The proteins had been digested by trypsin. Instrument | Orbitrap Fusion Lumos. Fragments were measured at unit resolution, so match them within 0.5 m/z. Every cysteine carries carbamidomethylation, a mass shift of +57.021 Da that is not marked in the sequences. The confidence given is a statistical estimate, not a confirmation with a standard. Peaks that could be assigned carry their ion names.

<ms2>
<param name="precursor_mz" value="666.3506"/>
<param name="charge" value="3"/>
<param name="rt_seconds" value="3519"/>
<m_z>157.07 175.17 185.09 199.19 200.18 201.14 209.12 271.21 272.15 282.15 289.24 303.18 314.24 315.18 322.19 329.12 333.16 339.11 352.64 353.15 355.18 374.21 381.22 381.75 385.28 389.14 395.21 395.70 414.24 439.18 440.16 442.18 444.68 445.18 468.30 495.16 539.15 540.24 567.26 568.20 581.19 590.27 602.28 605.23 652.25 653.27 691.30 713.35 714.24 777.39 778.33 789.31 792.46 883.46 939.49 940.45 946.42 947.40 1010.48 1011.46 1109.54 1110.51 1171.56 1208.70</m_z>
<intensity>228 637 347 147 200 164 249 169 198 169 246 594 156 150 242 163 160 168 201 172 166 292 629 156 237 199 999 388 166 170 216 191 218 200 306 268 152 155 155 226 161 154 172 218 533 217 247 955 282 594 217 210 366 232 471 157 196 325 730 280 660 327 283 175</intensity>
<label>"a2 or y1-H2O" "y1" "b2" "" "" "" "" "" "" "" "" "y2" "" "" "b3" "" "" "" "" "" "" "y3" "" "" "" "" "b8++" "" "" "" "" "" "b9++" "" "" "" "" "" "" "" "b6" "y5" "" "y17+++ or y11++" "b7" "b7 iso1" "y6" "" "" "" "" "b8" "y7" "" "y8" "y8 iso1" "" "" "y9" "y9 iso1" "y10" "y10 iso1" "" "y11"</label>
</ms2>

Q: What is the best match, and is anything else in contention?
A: LAHAMGAHVVAFTTSEAKR
Conf.: 0.99
Lower-ranked matches: nothing close

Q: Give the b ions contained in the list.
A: b2, b3, b6, b7, b8 and b9.

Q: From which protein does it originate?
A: Aldehyde reductase YahK (yahK, P75691), residues 193 to 211.